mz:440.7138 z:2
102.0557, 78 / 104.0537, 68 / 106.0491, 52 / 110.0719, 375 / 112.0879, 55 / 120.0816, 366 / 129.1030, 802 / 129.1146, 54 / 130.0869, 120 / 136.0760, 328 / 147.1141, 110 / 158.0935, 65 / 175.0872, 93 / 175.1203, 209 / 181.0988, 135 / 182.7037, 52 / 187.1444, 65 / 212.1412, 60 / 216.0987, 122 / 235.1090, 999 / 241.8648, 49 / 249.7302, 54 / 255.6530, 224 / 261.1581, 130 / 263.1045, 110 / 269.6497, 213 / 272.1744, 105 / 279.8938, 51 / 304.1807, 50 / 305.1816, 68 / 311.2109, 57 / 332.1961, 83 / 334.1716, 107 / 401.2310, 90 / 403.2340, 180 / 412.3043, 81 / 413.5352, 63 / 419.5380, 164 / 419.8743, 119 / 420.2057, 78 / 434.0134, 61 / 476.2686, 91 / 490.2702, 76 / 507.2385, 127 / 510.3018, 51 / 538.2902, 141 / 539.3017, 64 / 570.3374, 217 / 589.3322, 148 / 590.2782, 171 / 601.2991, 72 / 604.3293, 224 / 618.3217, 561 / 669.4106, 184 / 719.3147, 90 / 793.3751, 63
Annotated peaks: 147.1141: y1, 261.1581: y2, 332.1961: y3, 403.2340: y4, 618.3217: y6, 263.1045: b2, 129.1030: y1-H2O, 130.0869: y1-NH3, 601.2991: y6-NH3, 235.1090: a2, 120.0816: immonium F
Match: DFSQAANK, secure, 99%
Precursor error: +5.0 ppm; Backbone bonds with an ion: 5 of 7; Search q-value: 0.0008; From protein: HI0933 protein (DEACI_2582, A0A8S0X5Y6); Residues: 286-293; Observed mass: 879.413 Da
Likely also present: RFPHEM[+15.9949]SGGMR [z=3] - 175.1203: y1, 304.1807: b2, 401.2310: b3, 420.2057: y4, 507.2385: y5, 538.2902: b4

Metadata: The sample was sourced from Acididesulfobacillus acetoxydans. The sample: strain: DSM 29876; material: cells; medium: anoxic basal medium with glycerol and yeast extract; time: mid-exponential phase; treatment: nitrate as electron acceptor (20 mM nitrate). The sample was digested using trypsin. The instrument in this experiment was Orbitrap Exploris 480; ions were fragmented by HCD.